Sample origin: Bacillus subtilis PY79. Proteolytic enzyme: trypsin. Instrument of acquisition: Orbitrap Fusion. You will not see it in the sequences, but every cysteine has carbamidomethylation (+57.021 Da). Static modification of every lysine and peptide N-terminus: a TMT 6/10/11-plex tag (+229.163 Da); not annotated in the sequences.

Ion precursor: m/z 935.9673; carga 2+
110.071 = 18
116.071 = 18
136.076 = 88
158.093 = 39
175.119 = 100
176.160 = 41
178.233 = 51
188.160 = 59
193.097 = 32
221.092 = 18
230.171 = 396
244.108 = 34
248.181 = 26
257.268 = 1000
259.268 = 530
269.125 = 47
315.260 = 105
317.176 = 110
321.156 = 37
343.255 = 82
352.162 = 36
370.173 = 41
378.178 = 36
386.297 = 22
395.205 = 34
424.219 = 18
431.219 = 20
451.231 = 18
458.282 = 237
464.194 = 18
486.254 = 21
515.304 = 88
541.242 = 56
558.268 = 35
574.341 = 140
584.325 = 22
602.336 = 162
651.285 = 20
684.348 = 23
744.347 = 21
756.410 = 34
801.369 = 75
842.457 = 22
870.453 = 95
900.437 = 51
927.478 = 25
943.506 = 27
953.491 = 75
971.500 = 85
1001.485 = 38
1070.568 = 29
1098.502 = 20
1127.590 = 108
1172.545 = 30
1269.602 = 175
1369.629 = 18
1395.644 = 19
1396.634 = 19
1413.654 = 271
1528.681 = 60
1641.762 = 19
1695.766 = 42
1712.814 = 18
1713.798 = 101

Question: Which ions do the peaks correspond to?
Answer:
175.119 y1 +R
395.205 y3 +GY
558.268 y4 +Y
744.347 y5 +W
801.369 y6 +G
900.437 y7 +V
1001.485 y8 +T
1172.545 y10 +GN
1269.602 y11 +P
1413.654 y13 +GS
1528.681 y14 +N[Deamidated]
343.255 b1 +L
458.282 b2 +N[Deamidated]
515.304 b3 +G
602.336 b4 +S
756.410 b6 +PG
870.453 b7 +N
971.500 b8 +T
1070.568 b9 +V
1127.590 b10 +G
158.093 y1-NH3
321.156 y2-NH3
378.178 y3-NH3
541.242 y4-NH3
1098.502 y9-NH3
1395.644 y13-H2O
1396.634 y13-NH3
584.325 b4-H2O
953.491 b8-H2O
315.260 a1
574.341 a4
842.457 a7
943.506 a8
193.097 int. YG-CO
221.092 int. YG
244.108 int. GW
269.125 int. PGN
370.173 int. PGNT
464.194 int. GWYG
136.076 Imm-Y
230.171 cleaved tag

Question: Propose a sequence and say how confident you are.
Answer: LN[Deamidated]GSPGNTVGWYGYR
Probability: 99%